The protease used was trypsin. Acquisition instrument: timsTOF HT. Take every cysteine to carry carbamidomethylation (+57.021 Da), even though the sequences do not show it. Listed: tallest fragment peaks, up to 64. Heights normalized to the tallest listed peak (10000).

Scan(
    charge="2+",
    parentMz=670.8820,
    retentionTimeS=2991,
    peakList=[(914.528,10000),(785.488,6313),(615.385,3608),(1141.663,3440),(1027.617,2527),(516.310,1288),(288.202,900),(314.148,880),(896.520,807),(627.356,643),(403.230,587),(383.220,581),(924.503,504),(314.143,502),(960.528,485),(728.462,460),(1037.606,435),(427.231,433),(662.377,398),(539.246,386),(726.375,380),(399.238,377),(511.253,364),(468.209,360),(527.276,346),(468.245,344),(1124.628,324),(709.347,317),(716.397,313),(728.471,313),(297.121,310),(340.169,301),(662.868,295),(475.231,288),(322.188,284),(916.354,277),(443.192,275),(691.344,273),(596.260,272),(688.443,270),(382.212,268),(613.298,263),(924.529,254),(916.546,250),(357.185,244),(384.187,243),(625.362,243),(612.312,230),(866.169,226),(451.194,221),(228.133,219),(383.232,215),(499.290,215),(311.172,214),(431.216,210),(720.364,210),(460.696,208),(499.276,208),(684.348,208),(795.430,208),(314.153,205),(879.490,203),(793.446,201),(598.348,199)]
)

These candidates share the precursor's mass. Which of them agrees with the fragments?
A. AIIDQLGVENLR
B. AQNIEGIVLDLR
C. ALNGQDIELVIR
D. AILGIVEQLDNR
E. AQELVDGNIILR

Choice B (AQNIEGIVLDLR).

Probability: 0.99
Annotated peaks: 288.202 is y2; 403.230 is y3; 516.310 is y4; 615.385 is y5; 728.471 is y6; 785.488 is y7; 914.528 is y8; 1027.617 is y9; 1141.663 is y10; 314.148 is b3; 427.231 is b4; 613.298 is b6; 726.375 is b7; 499.290 is y4-NH3; 598.348 is y5-NH3; 896.520 is y8-H2O; 1124.628 is y10-NH3; 297.121 is b3-NH3; 539.246 is b5-NH3; 596.260 is b6-NH3; 709.347 is b7-NH3; 399.238 is a4; 662.377 is parent-NH3²⁺; 228.133 is NI internal